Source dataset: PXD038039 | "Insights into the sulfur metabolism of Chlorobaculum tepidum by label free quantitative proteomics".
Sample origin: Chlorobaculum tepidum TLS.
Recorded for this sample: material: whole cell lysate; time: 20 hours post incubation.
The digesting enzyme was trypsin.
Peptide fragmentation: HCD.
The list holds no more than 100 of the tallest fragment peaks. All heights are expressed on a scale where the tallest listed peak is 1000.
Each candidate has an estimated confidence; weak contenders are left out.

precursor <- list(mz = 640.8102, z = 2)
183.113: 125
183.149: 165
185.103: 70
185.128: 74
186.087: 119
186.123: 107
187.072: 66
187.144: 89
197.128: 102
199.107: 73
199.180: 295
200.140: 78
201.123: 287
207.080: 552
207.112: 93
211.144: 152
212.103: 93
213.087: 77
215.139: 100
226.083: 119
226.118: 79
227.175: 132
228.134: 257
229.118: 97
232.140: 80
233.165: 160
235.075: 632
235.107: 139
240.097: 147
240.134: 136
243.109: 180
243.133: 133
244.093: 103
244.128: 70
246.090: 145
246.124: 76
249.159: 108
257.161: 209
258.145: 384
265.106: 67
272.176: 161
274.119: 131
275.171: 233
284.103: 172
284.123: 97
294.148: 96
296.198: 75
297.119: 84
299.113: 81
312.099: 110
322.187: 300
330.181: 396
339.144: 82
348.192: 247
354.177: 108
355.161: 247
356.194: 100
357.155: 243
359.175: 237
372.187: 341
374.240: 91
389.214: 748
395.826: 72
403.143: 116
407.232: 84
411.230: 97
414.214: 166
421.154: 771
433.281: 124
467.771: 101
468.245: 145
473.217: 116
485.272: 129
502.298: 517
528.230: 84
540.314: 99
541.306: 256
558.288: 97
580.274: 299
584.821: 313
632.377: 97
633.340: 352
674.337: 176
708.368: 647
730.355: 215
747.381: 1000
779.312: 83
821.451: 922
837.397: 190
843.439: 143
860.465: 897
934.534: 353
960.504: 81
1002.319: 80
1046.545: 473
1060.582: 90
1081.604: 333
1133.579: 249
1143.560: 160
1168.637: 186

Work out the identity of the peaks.
y2 275.17 | y3 389.21 | y4 502.30 | y5 633.34 | y6 747.38 | y7 860.47 | y8 1046.55 | y9 1133.58 | b2 235.08 | b3 421.15 | y2-H2O 257.16 | y2-NH3 258.15 | y3-NH3 372.19 | y4-NH3 485.27 | y6-NH3 730.36 | y7-NH3 843.44 | y9-H2O++ 558.29 | b3-CH4SO 357.16 | b3-H2O 403.14 | a2 207.08 | LNQ internal 356.19 | LNM internal 359.18 | WLN internal 414.21 | NMLN internal 473.22

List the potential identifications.
M[+15.9949]SWLNMLNQK 99%

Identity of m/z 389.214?
The ion observed at m/z 389.214 is y3. It represents the last 3 residues (NQK), charge 1+.